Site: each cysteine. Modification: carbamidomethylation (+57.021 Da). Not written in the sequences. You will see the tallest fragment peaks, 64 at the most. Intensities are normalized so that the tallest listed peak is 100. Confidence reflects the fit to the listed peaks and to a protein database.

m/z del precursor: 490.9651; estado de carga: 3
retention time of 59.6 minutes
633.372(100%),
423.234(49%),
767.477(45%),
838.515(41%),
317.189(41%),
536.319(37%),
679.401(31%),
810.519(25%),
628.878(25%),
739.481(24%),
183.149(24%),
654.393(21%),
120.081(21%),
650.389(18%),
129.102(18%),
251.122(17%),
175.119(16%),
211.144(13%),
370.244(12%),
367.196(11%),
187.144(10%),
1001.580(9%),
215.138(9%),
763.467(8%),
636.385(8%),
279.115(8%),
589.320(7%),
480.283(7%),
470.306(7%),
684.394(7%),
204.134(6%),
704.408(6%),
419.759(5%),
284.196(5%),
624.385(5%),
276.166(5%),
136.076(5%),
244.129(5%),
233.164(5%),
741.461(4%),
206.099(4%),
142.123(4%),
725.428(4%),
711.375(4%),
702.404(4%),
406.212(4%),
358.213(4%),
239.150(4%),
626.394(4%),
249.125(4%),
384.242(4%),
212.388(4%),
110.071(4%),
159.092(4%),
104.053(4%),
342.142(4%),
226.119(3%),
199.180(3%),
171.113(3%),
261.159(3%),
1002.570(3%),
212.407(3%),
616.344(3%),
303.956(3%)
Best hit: LTVRPSLAPLFTR
Certainty: 0.99
Formula: C68H115N19O17; Precursor mass error: +1.1 ppm; Explained intensity: 74%; Bonds covered: 10 of 12; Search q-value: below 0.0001; Protein match: Striated muscle-specific serine/threonine-protein kinase (Speg, Q62407); Residues the ladder does not order: V3-R4, P5-S6
Fragment ions:
633.372(100%) y5,
423.234(49%) y3,
767.477(45%) b7,
838.515(41%) b8,
317.189(41%) y5(2+),
536.319(37%) y4,
679.401(31%) y12(2+),
810.519(25%) a8,
628.878(25%) y11(2+),
739.481(24%) a7,
183.149(24%) int PL-CO,
654.393(21%) b6,
120.081(21%) imm. F,
650.389(18%) none,
129.102(18%) none,
251.122(17%) none,
175.119(16%) y1,
211.144(13%) int PL,
370.244(12%) none,
367.196(11%) none,
187.144(10%) a2,
1001.580(9%) y9,
215.138(9%) b2,
763.467(8%) none,
636.385(8%) b6-H2O,
279.115(8%) none,
589.320(7%) none,
480.283(7%) none,
470.306(7%) b4,
684.394(7%) none,
204.134(6%) none,
704.408(6%) y6,
419.759(5%) b8(2+),
284.196(5%) none,
624.385(5%) none,
276.166(5%) y2,
136.076(5%) none,
244.129(5%) none,
233.164(5%) int LF-CO,
741.461(4%) none,
206.099(4%) none,
142.123(4%) none,
725.428(4%) none,
711.375(4%) none,
702.404(4%) none,
406.212(4%) y3-NH3,
358.213(4%) int PLF,
239.150(4%) none,
626.394(4%) a6,
249.125(4%) int FT,
384.242(4%) b7(2+),
212.388(4%) none,
110.071(4%) none,
159.092(4%) none,
104.053(4%) none,
342.142(4%) none,
226.119(3%) none,
199.180(3%) none,
171.113(3%) none,
261.159(3%) int LF,
1002.570(3%) none,
212.407(3%) none,
616.344(3%) y5-NH3,
303.956(3%) none

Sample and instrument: The material is from Mus musculus. The proteins had been digested by trypsin. Acquired on Q Exactive HF with HCD.